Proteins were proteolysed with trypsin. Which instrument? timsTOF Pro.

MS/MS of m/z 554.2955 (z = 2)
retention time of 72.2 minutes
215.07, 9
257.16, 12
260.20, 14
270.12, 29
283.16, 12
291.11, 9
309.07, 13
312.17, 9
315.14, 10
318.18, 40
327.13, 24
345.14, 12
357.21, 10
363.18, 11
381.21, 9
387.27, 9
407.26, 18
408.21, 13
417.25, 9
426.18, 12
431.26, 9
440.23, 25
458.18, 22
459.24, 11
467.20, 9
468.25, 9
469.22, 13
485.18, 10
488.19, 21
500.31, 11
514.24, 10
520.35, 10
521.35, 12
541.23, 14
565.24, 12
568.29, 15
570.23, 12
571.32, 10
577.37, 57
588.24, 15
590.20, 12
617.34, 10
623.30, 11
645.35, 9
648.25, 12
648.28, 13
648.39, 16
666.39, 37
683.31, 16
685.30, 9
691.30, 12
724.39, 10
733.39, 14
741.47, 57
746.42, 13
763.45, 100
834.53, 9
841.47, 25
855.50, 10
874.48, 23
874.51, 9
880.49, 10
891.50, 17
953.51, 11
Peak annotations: 260.20 -> y2, 407.26 -> y3, 520.35 -> y4, 577.37 -> y5, 763.45 -> y6, 891.50 -> y7, 345.14 -> b3, 588.24 -> b5, 746.42 -> y6-NH3, 874.48 -> y7-NH3, 327.13 -> b3-H2O, 570.23 -> b5-H2O, 683.31 -> b6-H2O, 318.18 -> internal GLF
Peptide call: TDQWGLFLK
Certainty: 99%
Molecular formula: C53H78N12O14
Calculated mass: 1106.5760 Da
Share of listed intensity explained: 35%
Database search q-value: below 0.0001
Neutral mass: 1106.576 Da
Order not shown by the fragments: T1-D2, L8-K9